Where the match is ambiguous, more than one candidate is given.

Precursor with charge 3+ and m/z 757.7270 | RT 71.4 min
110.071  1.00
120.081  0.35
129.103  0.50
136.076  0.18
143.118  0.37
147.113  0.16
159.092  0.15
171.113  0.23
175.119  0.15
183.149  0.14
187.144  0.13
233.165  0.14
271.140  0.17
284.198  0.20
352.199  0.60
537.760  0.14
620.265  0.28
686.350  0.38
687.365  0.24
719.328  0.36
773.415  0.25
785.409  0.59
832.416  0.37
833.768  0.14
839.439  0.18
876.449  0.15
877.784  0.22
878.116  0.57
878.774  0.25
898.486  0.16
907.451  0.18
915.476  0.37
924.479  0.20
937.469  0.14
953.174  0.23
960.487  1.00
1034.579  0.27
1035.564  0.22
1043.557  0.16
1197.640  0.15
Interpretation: TLHPAC[+57.0215]SGLHYSLQLFEGLK
Confidence in the match: 85%
Elemental formula: C103H159N27O29S
Monoisotopic mass: 2270.1518 Da
Precursor neutral mass: 2270.159 Da
Specificity: one end was not made by the enzyme
Order taken from the database: T1-L2, P4-A5, C6-L9, S12-L19
Peak annotations: 147.113 is y1+, 1034.579 is y9+, 1197.640 is y10+, 876.449 is y15++, 960.487 is y17++, 686.350 is y18+++, 352.199 is b3+, 937.469 is b9+, 537.760 is b10++, 129.103 is y1-H2O+, 187.144 is a2+, 110.071 is imm(H), 120.081 is imm(F), 136.076 is imm(Y)

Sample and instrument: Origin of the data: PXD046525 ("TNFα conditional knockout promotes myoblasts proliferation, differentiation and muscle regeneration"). The sample under study is from Mus musculus. The study asks how loss of TNFα in muscle affects myoblast differentiation and which proteins in the TNFα pathway change. Primary myoblasts from floxed control and TNFα conditional knockout mice were differentiated for 2 days, and their nuclear and cytoplasmic proteins were profiled separately. Recorded for this sample: material: primary myoblasts; genotype: floxed control (Tnf flox); time: 2 days differentiation; extract: cytoplasmic protein fraction. The proteins underwent trypsin digestion. The instrument was Orbitrap Exploris 480, and the fragmentation method was HCD.